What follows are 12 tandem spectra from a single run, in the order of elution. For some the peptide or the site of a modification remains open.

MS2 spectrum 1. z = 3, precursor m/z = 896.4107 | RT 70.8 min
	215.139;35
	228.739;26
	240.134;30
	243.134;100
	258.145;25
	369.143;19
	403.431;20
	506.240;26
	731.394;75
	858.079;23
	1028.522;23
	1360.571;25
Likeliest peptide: LEIEKDTAGAATETDETT[+79.9663]PKTEEK (less likely, 30%); alternatively LEIEKDTAGAAT[+79.9663]ETDETTPKTEEK (less likely, 10%); alternatively LEIEKDTAGAATET[+79.9663]DETTPKTEEK (less likely, 10%); alternatively LEIEKDTAGAATETDET[+79.9663]TPKTEEK (less likely, 5%); alternatively another sequence or form (about even, 45%)
Positional isomers that this scan does not fully resolve.
Fragment annotation (best match): {"506.240": "y_4", "731.394": "y_6", "243.134": "b_2", "1028.522": "b_10", "258.145": "y_2-18", "215.139": "a_2"}

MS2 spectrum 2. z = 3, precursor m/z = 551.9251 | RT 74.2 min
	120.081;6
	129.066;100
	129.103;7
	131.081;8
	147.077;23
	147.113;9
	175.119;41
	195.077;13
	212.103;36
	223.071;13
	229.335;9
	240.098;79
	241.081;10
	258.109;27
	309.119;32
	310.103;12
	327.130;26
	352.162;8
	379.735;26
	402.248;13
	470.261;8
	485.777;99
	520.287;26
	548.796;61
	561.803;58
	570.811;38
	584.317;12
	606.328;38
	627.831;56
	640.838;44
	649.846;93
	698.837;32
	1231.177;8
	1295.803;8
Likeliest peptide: EQSATS[+79.9663]PDRSLLNR (almost certain, 98%)
Mods: phosphorylation on S6
Formula: C63H109N22O28P
Theoretical neutral mass: 1652.7519 Da
Protein's organism: Caenorhabditis elegans
Fragment annotation: {"175.119": "y_1", "402.248": "y_3", "379.735": "y_6^2", "485.777": "y_8^2", "698.837": "y_12^2", "258.109": "b_2", "520.287": "y_9-98^2", "570.811": "y_10-98^2", "606.328": "y_11-98^2", "649.846": "y_12-98^2", "240.098": "b_2-18", "241.081": "b_2-17", "327.130": "b_3-18"}

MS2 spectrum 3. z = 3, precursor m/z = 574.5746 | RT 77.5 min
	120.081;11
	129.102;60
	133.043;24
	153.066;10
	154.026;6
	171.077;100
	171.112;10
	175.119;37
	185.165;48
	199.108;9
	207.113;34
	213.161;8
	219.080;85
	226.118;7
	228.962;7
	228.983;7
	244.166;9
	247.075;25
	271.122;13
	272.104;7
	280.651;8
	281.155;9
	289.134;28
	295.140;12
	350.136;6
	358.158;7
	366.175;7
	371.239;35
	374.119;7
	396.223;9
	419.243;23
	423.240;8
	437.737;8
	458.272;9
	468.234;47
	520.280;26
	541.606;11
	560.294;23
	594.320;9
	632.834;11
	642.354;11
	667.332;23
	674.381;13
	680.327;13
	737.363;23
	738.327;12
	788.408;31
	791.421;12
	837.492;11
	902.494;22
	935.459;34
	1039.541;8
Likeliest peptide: DMSFDEEKT[+79.9663]TSPVR (about even, 40%); alternatively DMSFDEEKTT[+79.9663]SPVR (less likely, 30%); alternatively DMSFDEEKTTS[+79.9663]PVR (less likely, 5%); alternatively DMS[+79.9663]FDEEKTTSPVR (less likely, 5%)
Positional isomers that this scan does not fully resolve.
Protein's organism: Caenorhabditis elegans
Fragment annotation (best match): {"175.119": "y_1", "371.239": "y_3", "458.272": "y_4", "738.327": "y_12^2", "247.075": "b_2", "642.354": "y_6-98", "219.080": "a_2", "350.136": "internal SFD", "374.119": "internal DEE", "120.081": "imm(F)"}

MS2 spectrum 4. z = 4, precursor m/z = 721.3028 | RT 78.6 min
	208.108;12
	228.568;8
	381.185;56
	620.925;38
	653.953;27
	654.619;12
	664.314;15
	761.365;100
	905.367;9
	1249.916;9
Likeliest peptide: EEDDSHVIESHEYTSS[+79.9663]PVPSEDSVK (less likely, 25%); alternatively EEDDSHVIESHEYTS[+79.9663]SPVPSEDSVK (less likely, 10%); alternatively EEDDSHVIESHEY[+79.9663]TSSPVPSEDSVK (less likely, 10%); alternatively EEDDS[+79.9663]HVIESHEYTSSPVPSEDSVK (less likely, 5%); alternatively another sequence or form (about even, 50%)
Positional isomers that this scan does not fully resolve.
Fragment annotation (best match): {"664.314": "y_6", "761.365": "y_7", "381.185": "y_7^2"}

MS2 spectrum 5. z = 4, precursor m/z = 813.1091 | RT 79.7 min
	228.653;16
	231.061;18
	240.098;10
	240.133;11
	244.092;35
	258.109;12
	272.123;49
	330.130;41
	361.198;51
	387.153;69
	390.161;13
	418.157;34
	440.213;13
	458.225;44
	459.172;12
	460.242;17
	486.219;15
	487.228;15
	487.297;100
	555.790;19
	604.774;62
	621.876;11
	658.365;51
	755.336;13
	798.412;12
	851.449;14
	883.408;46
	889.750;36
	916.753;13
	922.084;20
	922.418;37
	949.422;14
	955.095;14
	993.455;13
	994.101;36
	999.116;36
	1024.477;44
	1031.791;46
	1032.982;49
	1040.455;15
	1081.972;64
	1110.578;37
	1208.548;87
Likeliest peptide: GVDDVEQSEKPEGIEEMQHYHASS[+79.9663]PSKR (more likely than not, 75%); alternatively GVDDVEQSEKPEGIEEMQHYHAS[+79.9663]SPSKR (less likely, 15%)
Positional isomers that this scan does not fully resolve.
Protein's organism: Caenorhabditis elegans
Fragment annotation (best match): {"487.297": "y_4", "949.422": "y_8", "1081.972": "y_18^2", "922.084": "y_23^3", "955.095": "y_24^3", "993.455": "y_25^3", "1031.791": "y_26^3", "272.123": "b_3", "387.153": "b_4", "486.219": "b_5", "851.449": "y_8-98", "1032.982": "y_18-98^2", "458.225": "a_5", "330.130": "internal VDD", "459.172": "internal DDVE", "922.418": "y_23^3 isotope"}

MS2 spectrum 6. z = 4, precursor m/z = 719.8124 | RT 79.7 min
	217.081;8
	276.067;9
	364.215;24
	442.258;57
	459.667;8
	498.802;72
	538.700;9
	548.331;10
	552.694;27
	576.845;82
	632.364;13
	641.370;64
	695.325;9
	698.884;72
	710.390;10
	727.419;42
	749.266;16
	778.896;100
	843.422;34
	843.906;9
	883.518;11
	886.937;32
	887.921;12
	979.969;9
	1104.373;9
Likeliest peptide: T[+79.9663]PYHHSDGESEC[+57.0215]DEGVLGVPTTRPR (more likely than not, 70%); alternatively TPYHHS[+79.9663]DGESEC[+57.0215]DEGVLGVPTTRPR (less likely, 15%)
Positional isomers that this scan does not fully resolve.
Protein's organism: Caenorhabditis elegans
Fragment annotation (best match): {"727.419": "y_6", "364.215": "y_6^2", "883.518": "y_8", "442.258": "y_8^2", "498.802": "y_9^2", "548.331": "y_10^2", "576.845": "y_11^2", "641.370": "y_12^2", "698.884": "y_13^2", "778.896": "y_14^2", "843.422": "y_15^2", "886.937": "y_16^2", "979.969": "y_18^2", "459.667": "b_7^2", "1104.373": "b_9", "552.694": "b_9^2", "710.390": "y_6-17", "632.364": "y_12-18^2", "749.266": "b_13-98^2", "695.325": "p-98^4", "217.081": "internal ES", "276.067": "internal C[+57.0215]D"}

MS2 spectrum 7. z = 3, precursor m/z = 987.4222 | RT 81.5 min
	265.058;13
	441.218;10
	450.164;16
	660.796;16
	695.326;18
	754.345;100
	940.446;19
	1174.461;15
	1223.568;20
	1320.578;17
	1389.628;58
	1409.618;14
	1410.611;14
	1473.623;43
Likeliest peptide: EM[+15.9949]SYQHSEPSPALPS[+79.9663]PDASVPSEHER (about even, 60%); alternatively another sequence or form (about even, 40%)
Fragment annotation: {"441.218": "y_3", "754.345": "y_6", "940.446": "y_8", "1223.568": "y_11", "1473.623": "b_13", "1389.628": "y_13-98", "695.326": "y_13-98^2", "1409.618": "b_13-64", "265.058": "internal PS[+79.9663]", "1410.611": "b_13-64 isotope"}

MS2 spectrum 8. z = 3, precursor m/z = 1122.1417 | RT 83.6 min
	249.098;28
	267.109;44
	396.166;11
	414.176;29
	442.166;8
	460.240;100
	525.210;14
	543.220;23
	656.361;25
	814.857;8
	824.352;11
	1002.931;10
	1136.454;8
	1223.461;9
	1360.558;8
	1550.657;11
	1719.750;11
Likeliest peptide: EHFEPEDDHSPVVQTQEYSASES[+79.9663]PVPSEK (about even, 60%); alternatively EHFEPEDDHSPVVQTQEYSAS[+79.9663]ESPVPSEK (less likely, 15%); alternatively EHFEPEDDHSPVVQTQEYS[+79.9663]ASESPVPSEK (less likely, 10%); alternatively another sequence or form (less likely, 15%)
Positional isomers that this scan does not fully resolve.
Protein's organism: Caenorhabditis elegans
Fragment annotation (best match): {"460.240": "y_4", "656.361": "y_6", "1360.558": "y_12", "267.109": "b_2", "414.176": "b_3", "543.220": "b_4", "1223.461": "b_10", "1002.931": "b_17^2", "249.098": "b_2-18", "396.166": "b_3-18", "525.210": "b_4-18", "814.857": "b_14-18^2"}

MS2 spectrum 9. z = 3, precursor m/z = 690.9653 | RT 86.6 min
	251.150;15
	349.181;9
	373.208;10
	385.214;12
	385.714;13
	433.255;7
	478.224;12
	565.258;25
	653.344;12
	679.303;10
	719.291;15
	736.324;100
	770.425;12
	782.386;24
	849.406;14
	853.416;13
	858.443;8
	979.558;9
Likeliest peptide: IHSLAMEASS[+79.9663]DLGNSESSR (about even, 55%); alternatively IHSLAMEAS[+79.9663]SDLGNSESSR (about even, 45%)
Positional isomers that this scan does not fully resolve.
Protein's organism: Caenorhabditis elegans
Fragment annotation (best match): {"349.181": "y_3", "478.224": "y_4", "565.258": "y_5", "679.303": "y_6", "736.324": "y_7", "849.406": "y_8", "251.150": "b_2", "653.344": "b_6", "782.386": "b_7", "853.416": "b_8", "719.291": "y_7-17", "433.255": "b_4-18"}

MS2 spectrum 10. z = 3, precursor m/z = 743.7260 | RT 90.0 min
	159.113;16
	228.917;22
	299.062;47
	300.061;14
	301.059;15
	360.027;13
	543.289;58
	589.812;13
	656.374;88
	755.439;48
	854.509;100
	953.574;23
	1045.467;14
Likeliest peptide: SVSTHTAKS[+79.9663]PSLVVVISPSPR (about even, 45%); alternatively S[+79.9663]VSTHTAKSPSLVVVISPSPR (less likely, 15%); alternatively SVS[+79.9663]THTAKSPSLVVVISPSPR (less likely, 10%); alternatively SVST[+79.9663]HTAKSPSLVVVISPSPR (less likely, 5%); alternatively another sequence or form (less likely, 25%)
Positional isomers that this scan does not fully resolve.
Fragment annotation (best match): {"543.289": "y_5", "656.374": "y_6", "755.439": "y_7", "854.509": "y_8", "953.574": "y_9", "589.812": "b_12-98^2", "159.113": "a_2"}

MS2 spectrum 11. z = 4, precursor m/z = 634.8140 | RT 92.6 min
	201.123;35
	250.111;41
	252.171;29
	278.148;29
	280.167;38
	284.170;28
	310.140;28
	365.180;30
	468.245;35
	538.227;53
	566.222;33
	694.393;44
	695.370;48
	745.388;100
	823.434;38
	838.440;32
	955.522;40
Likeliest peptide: TSS[+79.9663]PLPPTSVTTVEHVEPAEIHK (more likely than not, 65%); alternatively TS[+79.9663]SPLPPTSVTTVEHVEPAEIHK (less likely, 15%); alternatively T[+79.9663]SSPLPPTSVTTVEHVEPAEIHK (less likely, 5%)
Positional isomers that this scan does not fully resolve.
Protein's organism: Caenorhabditis elegans
Fragment annotation (best match): {"284.170": "y_2", "694.393": "y_6", "823.434": "y_7", "745.388": "y_13^2", "838.440": "y_15^2", "695.370": "y_19^3", "566.222": "b_5", "468.245": "b_5-98", "538.227": "a_5", "201.123": "internal VT"}

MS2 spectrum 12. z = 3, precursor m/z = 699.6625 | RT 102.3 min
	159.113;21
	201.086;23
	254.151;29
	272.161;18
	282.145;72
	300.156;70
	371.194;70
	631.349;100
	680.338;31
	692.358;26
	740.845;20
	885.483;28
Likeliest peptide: [+42.0106]-ASVAISS[+79.9663]PPLS[+79.9663]PLGNNKDK (more likely than not, 80%); alternatively [+42.0106]-ASVAIS[+79.9663]SPPLS[+79.9663]PLGNNKDK (less likely, 10%)
Positional isomers that this scan does not fully resolve.
Protein's organism: Caenorhabditis elegans
Fragment annotation (best match): {"885.483": "y_8", "680.338": "y_12^2", "201.086": "b_2", "300.156": "b_3", "371.194": "b_4", "631.349": "y_12-98^2", "282.145": "b_3-18", "272.161": "a_3"}

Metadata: Taxon: Caenorhabditis elegans. Sample details: material: whole animals, neuronal proteins labelled by TurboID; genotype: pan-neuronal pkc-1(A160E) gain of function; pan-neuronal TurboID; time: young adult; extract: streptavidin-enriched proteins, phosphopeptides. Digestion of the proteins employed trypsin. MS/MS on Q Exactive HF, fragmentation by HCD.